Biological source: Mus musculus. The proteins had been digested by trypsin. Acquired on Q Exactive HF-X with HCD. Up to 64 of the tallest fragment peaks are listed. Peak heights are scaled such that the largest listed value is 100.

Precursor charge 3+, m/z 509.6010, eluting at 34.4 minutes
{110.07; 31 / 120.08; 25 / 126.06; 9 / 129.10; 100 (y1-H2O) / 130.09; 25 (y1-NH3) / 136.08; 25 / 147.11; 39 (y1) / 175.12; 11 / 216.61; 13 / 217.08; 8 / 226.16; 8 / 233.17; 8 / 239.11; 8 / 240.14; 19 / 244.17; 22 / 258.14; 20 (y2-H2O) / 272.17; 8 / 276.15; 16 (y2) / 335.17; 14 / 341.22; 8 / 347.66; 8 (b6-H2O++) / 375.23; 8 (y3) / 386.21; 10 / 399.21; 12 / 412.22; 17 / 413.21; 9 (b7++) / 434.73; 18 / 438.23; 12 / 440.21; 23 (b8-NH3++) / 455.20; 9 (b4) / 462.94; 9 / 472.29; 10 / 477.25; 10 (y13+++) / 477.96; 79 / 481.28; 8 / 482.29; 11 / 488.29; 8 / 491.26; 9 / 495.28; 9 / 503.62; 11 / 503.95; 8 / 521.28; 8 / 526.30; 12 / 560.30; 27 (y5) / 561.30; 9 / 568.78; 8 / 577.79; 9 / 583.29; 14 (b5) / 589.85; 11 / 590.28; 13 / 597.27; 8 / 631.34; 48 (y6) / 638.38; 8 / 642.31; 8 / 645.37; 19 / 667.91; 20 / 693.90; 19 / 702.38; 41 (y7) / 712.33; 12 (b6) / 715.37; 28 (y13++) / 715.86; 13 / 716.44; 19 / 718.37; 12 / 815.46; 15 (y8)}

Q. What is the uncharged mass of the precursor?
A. The expression (m/z − 1.00728) × 3 evaluates to 1525.781 Da.

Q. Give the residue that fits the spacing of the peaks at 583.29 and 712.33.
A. Between the peaks lies a gap of 129.04, matching glutamate (E), for which the residue mass is 129.04.

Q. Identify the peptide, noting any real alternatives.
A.
1. PPMEKELAAGQVEK [99%]